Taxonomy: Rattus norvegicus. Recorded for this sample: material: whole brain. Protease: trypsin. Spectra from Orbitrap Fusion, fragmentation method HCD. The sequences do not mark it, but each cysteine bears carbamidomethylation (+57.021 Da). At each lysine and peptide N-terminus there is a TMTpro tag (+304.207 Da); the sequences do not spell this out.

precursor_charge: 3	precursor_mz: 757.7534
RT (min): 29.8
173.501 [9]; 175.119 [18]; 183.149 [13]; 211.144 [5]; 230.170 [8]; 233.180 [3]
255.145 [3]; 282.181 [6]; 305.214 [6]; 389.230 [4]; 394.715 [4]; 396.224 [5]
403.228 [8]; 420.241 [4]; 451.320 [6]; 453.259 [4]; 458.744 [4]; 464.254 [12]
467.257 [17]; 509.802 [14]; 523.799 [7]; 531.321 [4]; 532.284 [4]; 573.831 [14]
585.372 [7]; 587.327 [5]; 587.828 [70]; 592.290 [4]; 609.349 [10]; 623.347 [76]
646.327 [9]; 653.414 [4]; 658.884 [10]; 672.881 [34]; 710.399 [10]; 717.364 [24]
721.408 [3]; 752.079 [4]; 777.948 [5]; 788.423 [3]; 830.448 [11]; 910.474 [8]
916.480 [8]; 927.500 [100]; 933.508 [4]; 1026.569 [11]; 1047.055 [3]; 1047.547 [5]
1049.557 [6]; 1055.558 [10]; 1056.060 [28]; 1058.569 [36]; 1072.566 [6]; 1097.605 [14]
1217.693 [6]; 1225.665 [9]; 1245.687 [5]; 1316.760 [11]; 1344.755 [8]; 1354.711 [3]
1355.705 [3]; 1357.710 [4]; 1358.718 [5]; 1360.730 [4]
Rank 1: SRQEQIQAVPIANSQAAR
Confidence: 0.99
Theoretical neutral mass: 2270.2416 Da | Share of listed intensity explained: 70% | Bond coverage: 11 of 17 | Precursor neutral mass: 2270.238 Da
Ion assignments:
* 175.119 = y1
* 183.149 = internal-PI-CO
* 211.144 = internal-PI
* 282.181 = internal-PIA
* 305.214 = tag ion
* 394.715 = b4-NH3(2+)
* 396.224 = internal-QAVP
* 403.228 = b4(2+)
* 458.744 = b5-NH3(2+)
* 464.254 = y9(2+)
* 467.257 = b5(2+)
* 523.799 = b6(2+)
* 531.321 = b2-NH3
* 532.284 = y5
* 587.828 = b7(2+)
* 623.347 = b8(2+)
* 646.327 = y6
* 672.881 = b9(2+)
* 717.364 = y7
* 721.408 = b10(2+)
* 752.079 = parent-NH3(3+)
* 777.948 = b11(2+)
* 788.423 = b4-NH3
* 830.448 = y8
* 910.474 = y9-NH3
* 916.480 = b5-NH3
* 927.500 = y9
* 933.508 = b5
* 1026.569 = y10
* 1097.605 = y11
* 1217.693 = a8
* 1225.665 = y12
* 1245.687 = b8
* 1316.760 = a9
* 1344.755 = b9